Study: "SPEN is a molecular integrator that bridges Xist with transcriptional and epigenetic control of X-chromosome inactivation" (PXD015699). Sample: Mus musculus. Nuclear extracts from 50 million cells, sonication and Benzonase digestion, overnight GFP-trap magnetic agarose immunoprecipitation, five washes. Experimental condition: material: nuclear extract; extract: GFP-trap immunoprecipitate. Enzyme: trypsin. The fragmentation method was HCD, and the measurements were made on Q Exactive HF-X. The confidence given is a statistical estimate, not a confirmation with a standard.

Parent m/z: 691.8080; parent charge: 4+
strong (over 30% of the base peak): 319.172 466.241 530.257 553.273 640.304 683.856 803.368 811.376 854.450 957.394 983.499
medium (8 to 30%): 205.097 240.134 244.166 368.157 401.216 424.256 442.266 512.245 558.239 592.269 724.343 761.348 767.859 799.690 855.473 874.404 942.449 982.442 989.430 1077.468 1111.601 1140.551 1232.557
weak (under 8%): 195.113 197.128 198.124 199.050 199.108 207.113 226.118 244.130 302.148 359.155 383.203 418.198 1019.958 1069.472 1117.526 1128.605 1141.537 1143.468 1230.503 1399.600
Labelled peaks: 319.172: y3, 466.241: y4, 553.273: y5, 640.304: y6, 803.368: y7, 874.404: y8, 989.430: y9, 1117.526: y10, 1232.557: y11, 724.343: y13^2, 767.859: y14^2, 512.245: y14^3, 811.376: y15^2, 1019.958: y19^2, 1077.468: y20^2, 761.348: y21^3, 799.690: y22^3, 205.097: b2, 368.157: b3, 957.394: b9, 1143.468: b10, 1230.503: b11, 302.148: y3-NH3, 244.130: internal DK, 359.155: internal DKD
Best hit: GFYDKDSSGWSSSKDKDAYSSFGSR (99%)
Calculated monoisotopic mass: 2763.2049 Da
Precursor error: -0.7 ppm
Explained intensity: 58%
Cleavages seen: 18 of 24
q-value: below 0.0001
Source protein: ATP-dependent RNA helicase DDX3X (Ddx3x, Q62167)
Position in protein: 51-75